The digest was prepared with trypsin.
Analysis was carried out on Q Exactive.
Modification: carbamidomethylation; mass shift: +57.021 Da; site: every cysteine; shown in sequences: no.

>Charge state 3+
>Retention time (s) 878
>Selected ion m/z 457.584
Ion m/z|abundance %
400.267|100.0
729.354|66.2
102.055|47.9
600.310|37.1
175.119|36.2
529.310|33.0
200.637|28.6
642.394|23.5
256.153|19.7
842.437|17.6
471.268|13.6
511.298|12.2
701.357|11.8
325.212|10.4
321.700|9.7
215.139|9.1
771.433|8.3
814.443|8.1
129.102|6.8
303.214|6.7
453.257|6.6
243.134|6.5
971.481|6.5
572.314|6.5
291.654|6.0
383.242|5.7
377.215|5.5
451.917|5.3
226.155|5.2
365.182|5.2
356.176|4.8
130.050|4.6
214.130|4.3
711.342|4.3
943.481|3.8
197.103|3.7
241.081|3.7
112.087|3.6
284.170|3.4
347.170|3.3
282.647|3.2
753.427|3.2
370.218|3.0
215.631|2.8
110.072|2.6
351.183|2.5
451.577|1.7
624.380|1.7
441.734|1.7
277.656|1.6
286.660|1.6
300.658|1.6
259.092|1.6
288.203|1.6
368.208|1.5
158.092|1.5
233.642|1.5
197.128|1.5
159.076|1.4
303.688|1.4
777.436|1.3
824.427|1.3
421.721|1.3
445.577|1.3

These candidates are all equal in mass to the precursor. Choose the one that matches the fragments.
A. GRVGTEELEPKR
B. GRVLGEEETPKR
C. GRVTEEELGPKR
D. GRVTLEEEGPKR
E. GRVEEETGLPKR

Option: A; peptide: GRVGTEELEPKR.

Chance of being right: 99%
Identified fragments:
m/z 102.06: immonium E
m/z 112.09: immonium R-17
m/z 158.09: y1-17
m/z 159.08: int(GT)
m/z 175.12: y1
m/z 197.10: b2-17
m/z 200.64: y3^2
m/z 214.13: b2
m/z 215.14: int(EL-28)
m/z 226.16: int(PK)
m/z 241.08: int(EE-18)
m/z 243.13: int(EL)
m/z 256.15: y4-18^2
m/z 259.09: int(EE)
m/z 291.65: b6-18^2
m/z 300.66: b6^2
m/z 303.21: y2
m/z 321.70: y5^2
m/z 356.18: b7-18^2
m/z 365.18: b7^2
m/z 370.22: b4
m/z 377.22: y6-18^2
m/z 383.24: y3-17
m/z 400.27: y3
m/z 421.72: b8^2
m/z 441.73: y7-18^2
m/z 451.58: precursor-18^3
m/z 453.26: b5-18
m/z 471.27: b5
m/z 511.30: y4-18
m/z 529.31: y4
m/z 572.31: a6
m/z 600.31: b6
m/z 624.38: y5-18
m/z 642.39: y5
m/z 701.36: a7
m/z 711.34: b7-18
m/z 729.35: b7
m/z 753.43: y6-18
m/z 771.43: y6
m/z 814.44: a8
m/z 824.43: b8-18
m/z 842.44: b8
m/z 943.48: a9
m/z 971.48: b9